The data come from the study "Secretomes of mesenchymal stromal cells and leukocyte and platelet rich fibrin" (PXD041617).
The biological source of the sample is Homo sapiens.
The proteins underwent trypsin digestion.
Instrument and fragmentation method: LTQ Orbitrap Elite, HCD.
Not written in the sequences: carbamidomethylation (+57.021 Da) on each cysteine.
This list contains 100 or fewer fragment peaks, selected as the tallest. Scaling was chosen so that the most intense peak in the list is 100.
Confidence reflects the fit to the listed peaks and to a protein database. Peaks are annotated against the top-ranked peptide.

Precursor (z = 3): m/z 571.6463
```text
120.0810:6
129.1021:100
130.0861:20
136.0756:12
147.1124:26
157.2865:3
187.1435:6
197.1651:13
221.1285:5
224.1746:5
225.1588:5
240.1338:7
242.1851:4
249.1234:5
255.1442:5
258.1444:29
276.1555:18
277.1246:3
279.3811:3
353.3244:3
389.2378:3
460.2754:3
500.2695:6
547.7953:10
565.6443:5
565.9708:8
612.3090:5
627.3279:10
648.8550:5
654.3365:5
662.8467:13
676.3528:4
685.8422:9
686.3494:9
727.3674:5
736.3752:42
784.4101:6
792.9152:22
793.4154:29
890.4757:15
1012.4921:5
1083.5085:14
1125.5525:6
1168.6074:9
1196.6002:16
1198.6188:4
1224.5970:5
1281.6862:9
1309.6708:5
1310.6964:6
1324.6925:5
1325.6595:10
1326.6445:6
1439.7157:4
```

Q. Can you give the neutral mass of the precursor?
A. 1711.917 Da, which is the difference m/z − 1.00728 multiplied by 3.

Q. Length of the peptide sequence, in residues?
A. It has 14 residues.

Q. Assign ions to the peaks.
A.
y1 +K	147.11
y2 +E	276.16
y3 +I	389.24
y4 +A	460.28
y6 +SE	676.35
y9²⁺ +YRV	547.80
y10²⁺ +E	612.31
y11²⁺ +F	685.84
y12²⁺ +T	736.38
y13²⁺ +L	792.92
b2 +KL	242.19
b10²⁺	627.33
b11 +A	1324.69
b11²⁺	662.85
y1-H2O	129.10
y1-NH3	130.09
y2-H2O	258.14
y12-H2O²⁺	727.37
y13-NH3²⁺	784.41
b2-H2O	224.17
b2-NH3	225.16
b11-NH3²⁺	654.34
precursor-H2O³⁺	565.64
precursor-NH3³⁺	565.97
internal-TF-CO	221.13
internal-TF	249.12
immonium F	120.08
immonium Y	136.08
y11²⁺ iso1	686.35
y13²⁺ iso1	793.42

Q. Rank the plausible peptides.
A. KLTFEYRVSEAIEK
How sure: 99%

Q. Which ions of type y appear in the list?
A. y1, y2, y3, y4, y6, y9, y10, y11, y12 and y13.

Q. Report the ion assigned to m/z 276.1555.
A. The peak at m/z 276.1555 is assigned to y2, which represents the last 2 residues (EK), charge 1+.

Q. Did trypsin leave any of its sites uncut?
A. 2; cleavage was missed after K1 and R7.

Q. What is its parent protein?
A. Isoform 1 of Serine/threonine-protein phosphatase 2A activator (PTPA, Q15257-2), residues 63 to 76.